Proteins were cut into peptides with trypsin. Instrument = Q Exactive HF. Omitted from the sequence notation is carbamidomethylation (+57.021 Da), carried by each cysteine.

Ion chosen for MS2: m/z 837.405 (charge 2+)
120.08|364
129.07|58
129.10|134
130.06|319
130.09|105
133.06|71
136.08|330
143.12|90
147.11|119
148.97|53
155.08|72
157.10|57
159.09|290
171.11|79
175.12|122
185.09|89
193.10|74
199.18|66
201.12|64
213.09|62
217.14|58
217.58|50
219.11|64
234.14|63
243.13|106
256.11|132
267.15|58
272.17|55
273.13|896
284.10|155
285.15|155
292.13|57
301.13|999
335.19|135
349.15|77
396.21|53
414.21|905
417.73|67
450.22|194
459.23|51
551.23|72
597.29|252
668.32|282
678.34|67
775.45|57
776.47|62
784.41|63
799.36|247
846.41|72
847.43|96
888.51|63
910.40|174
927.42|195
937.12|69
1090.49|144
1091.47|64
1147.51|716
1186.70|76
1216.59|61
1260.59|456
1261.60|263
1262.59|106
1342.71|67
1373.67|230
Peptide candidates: {"NWLLGYQM[Oxidation]AFDTAK": "99%"}
Modifications: oxidation on M8 | Chemical formula: C77H112N18O22S | Calculated mass: 1672.7919 Da | Backbone bonds with an ion: 7 of 13 | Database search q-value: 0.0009 | Precursor neutral mass: 1672.795 Da | Order not shown by the fragments: N1-W2, M8-A13
Matched peaks: immonium F 120.08; y1-H2O 129.10; y1-NH3 130.09; immonium Y 136.08; int(LG-CO) 143.12; y1 147.11; immonium W 159.09; int(LG) 171.11; y2-NH3 201.12; int(AF) 219.11; a2 273.13; b2-NH3 284.10; int(YQ) 292.13; b2 301.13; b3-H2O 396.21; b3 414.21; y12-H2O^2 678.34; y7 799.36; y8-NH3 910.40; y8 927.42; y9 1090.49; y10 1147.51; y11 1260.59; y12 1373.67